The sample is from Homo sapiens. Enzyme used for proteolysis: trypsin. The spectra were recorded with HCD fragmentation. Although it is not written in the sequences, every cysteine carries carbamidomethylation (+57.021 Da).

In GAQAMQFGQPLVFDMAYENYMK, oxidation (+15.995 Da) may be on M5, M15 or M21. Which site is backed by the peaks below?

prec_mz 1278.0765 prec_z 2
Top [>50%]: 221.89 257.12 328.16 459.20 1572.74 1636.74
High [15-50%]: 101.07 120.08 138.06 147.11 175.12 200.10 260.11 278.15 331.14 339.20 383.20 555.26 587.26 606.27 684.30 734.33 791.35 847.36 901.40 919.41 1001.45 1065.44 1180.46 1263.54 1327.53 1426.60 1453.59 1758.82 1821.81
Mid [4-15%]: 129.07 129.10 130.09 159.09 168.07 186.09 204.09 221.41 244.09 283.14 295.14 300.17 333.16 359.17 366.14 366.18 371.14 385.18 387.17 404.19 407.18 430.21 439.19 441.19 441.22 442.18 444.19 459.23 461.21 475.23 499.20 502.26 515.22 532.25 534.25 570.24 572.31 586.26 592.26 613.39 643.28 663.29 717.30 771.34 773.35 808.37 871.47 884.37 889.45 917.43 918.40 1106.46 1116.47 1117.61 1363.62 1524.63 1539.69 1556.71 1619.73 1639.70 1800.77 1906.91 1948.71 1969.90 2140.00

Compatible with y2 at 278.15, y5 at 684.30 and y6 at 847.36: M15. Not compatible: M21. b5 at 459.20, y10 at 1327.53 and y13 at 1636.74 can be explained by M15 but not by M5. M15 is the site: GAQAMQFGQPLVFDM[Oxidation]AYENYMK.

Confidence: 0.99
Peak annotations: {"y13": 1636.74, "y13-CH4SO": 1572.74, "b4": 328.16, "b5": 459.20, "b3": 257.12, "y10": 1327.53, "b9": 919.41, "a2": 101.07, "y10-CH4SO": 1263.54, "b7": 734.33, "y15": 1821.81, "y8": 1065.44, "b6": 587.26, "internal-QAM": 331.14, "internal-MQ": 260.11, "b8": 791.35, "y11": 1426.60, "y6": 847.36, "y1": 147.11, "y2": 278.15, "internal-QPL": 339.20, "y5": 684.30, "imm. F": 120.08, "y4": 555.26, "y9": 1180.46, "b9-H2O": 901.40, "internal-AQ": 200.10, "y1-H2O": 129.10, "internal-QFGQ": 461.21, "b5-NH3": 442.18, "b2": 129.07, "y3": 441.22, "y7": 918.40, "b6-NH3": 570.24, "internal-PLVFD": 572.31, "internal-GQ": 186.09, "b7-NH3": 717.30, "internal-QFG": 333.16, "y1-NH3": 130.09, "y9-CH4SO": 1116.47, "y12": 1539.69, "internal-EN": 244.09, "b8-H2O": 773.35, "a4": 300.17, "internal-GQP": 283.14, "internal-FGQP": 430.21, "b15-H2O": 1619.73, "b5-H2O": 441.19, "internal-MQF": 407.18}